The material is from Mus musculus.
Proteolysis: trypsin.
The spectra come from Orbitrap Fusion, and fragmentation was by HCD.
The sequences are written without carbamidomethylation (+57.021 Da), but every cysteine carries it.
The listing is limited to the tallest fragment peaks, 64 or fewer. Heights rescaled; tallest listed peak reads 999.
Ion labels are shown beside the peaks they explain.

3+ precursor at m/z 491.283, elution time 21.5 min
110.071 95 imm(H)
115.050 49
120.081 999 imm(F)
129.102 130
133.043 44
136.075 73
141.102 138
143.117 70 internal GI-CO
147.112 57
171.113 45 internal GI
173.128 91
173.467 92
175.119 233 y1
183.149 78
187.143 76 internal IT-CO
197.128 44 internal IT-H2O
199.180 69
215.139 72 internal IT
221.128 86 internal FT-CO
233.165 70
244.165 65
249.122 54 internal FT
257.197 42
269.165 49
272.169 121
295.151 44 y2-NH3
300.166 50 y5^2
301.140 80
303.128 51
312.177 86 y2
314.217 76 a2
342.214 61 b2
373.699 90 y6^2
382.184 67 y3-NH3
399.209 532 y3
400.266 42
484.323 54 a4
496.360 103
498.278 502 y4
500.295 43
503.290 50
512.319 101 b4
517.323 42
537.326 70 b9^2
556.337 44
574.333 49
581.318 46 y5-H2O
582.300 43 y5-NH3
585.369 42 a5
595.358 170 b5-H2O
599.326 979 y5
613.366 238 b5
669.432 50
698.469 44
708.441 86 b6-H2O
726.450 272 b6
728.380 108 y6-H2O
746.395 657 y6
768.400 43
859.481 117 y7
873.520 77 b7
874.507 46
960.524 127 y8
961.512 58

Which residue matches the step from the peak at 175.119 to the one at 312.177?
The gap amounts to 137.058; the matching residue is histidine (H) at residue mass 137.059.

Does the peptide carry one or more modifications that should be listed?
Yes, modified as follows: a diglycine remnant of ubiquitin on K1.

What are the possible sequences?
K(+114.04)VGITLFTVSHR [near certain, 99%]

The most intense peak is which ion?
m/z 120.081 is identified as imm(F), representing the immonium ion of phenylalanine.

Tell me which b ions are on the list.
b2, b4, b5, b6, b7 and b9.

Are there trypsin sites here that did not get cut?
Zero missed sites.

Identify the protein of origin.
ATP-binding cassette sub-family D member 3 (Abcd3, P55096), residues 615 to 626.